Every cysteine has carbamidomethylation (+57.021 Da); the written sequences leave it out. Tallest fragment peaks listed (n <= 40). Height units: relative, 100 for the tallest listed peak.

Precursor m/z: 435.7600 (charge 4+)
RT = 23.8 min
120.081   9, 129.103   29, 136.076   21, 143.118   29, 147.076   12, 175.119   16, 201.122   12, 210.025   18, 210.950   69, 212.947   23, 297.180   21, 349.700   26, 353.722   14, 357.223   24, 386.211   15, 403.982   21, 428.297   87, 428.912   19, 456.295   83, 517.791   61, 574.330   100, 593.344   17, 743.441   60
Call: RVTVHLVYSERRPK
Assignment confidence: 90%
Formula: C77H130N26O20 | Theoretical neutral mass: 1738.9955 Da | Error: +8.8 ppm | Matched intensity: 62% | Backbone bonds with an ion: 4 of 13 | From protein: Uncharacterized protein C17orf78 homolog (Gm11437, Q5QR91) | Organism: Mus musculus | Order taken from the database: R1-T3, V7-K14
Fragment annotation:
120.081   9 (?), 129.103   29 (y1-H2O), 136.076   21 (immonium Y), 143.118   29 (?), 147.076   12 (?), 175.119   16 (?), 201.122   12 (int VT), 210.025   18 (?), 210.950   69 (?), 212.947   23 (?), 297.180   21 (b5++), 349.700   26 (?), 353.722   14 (b6++), 357.223   24 (b3), 386.211   15 (?), 403.982   21 (?), 428.297   87 (a4), 428.912   19 (y10+++), 456.295   83 (b4), 517.791   61 (y8++), 574.330   100 (y9++), 593.344   17 (b5), 743.441   60 (?)

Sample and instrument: organism=Mus musculus. Sample conditions: strain: Sf9 cells; material: purified protein from culture medium (gel band); genotype: expression of mouse Gm11437-FLAG-His; extract: in-gel digestion. Protease for the digest: trypsin. The measurements were made on Q Exactive.